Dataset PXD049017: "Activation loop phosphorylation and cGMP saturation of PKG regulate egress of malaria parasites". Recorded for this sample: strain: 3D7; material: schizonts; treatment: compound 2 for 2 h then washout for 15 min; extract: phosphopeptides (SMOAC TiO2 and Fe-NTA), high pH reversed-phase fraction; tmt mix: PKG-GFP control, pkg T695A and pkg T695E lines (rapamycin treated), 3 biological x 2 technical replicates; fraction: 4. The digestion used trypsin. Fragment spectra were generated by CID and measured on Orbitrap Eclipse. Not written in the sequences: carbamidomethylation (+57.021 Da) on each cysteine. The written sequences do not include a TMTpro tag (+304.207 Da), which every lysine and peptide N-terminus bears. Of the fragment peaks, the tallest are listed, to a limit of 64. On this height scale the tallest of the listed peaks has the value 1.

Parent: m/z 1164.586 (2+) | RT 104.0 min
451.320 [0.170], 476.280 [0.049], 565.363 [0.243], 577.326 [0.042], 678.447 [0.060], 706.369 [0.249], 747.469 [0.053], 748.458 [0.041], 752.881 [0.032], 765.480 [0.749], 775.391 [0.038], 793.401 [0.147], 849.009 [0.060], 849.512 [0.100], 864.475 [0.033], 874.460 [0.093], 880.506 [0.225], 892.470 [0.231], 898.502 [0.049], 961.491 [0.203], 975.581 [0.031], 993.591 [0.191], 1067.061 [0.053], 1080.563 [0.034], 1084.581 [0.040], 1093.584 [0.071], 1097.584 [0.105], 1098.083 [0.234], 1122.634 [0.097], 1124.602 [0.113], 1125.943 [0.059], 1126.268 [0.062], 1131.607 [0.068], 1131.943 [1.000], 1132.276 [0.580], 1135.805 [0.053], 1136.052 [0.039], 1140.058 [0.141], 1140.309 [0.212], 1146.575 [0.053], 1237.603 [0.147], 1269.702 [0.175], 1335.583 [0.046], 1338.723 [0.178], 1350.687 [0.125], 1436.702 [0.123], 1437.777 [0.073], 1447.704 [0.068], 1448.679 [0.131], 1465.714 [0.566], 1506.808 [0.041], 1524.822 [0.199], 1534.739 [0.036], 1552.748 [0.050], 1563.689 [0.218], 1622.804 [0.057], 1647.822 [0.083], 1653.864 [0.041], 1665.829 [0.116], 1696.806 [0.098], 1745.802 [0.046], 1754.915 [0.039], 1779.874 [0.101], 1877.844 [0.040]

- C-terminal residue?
  K, that is, lysine.

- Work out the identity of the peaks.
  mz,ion
451.320,y1 +K
565.363,y2 +N
678.447,y3 +I
765.480,y4 +S
880.506,y5 +D
993.591,y6 +I
1122.634,y7 +E
1269.702,y8 +F
1436.702,y9 +S[Phospho]
1622.804,y11 +SV
476.280,b2 +GN
577.326,b3 +T
706.369,b4 +E
793.401,b5 +S
892.470,b6 +V
1335.583,b9 +S[Phospho]FE
1563.689,b11 +ID
1877.844,b14 +SIN
747.469,y4-H2O
748.458,y4-NH3
975.581,y6-H2O
1338.723,y9-H3PO4
1524.822,y11-H3PO4
1653.864,y12-H3PO4
1754.915,y13-H3PO4
775.391,b5-H2O
874.460,b6-H2O
961.491,b7-H3PO4
1237.603,b9-H3PO4
1350.687,b10-H3PO4
1465.714,b11-H3PO4
1552.748,b12-H3PO4
1665.829,b13-H3PO4
1745.802,b13-H2O
1779.874,b14-H3PO4
864.475,a6

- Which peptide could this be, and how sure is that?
  GNTESVS[Phospho]FEIDSINK - very high

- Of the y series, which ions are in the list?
  y1, y2, y3, y4, y5, y6, y7, y8, y9 and y11.

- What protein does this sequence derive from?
  Multidrug resistance-associated protein 1 (PF3D7_0112200, Q9U0N4), residues 1005 to 1019.

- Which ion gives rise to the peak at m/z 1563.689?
  Ion b11 is the peak at m/z 1563.689: the first 11 residues (GNTESVSFEID), charge 1+.

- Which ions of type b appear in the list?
  b2, b3, b4, b5, b6, b9, b11 and b14.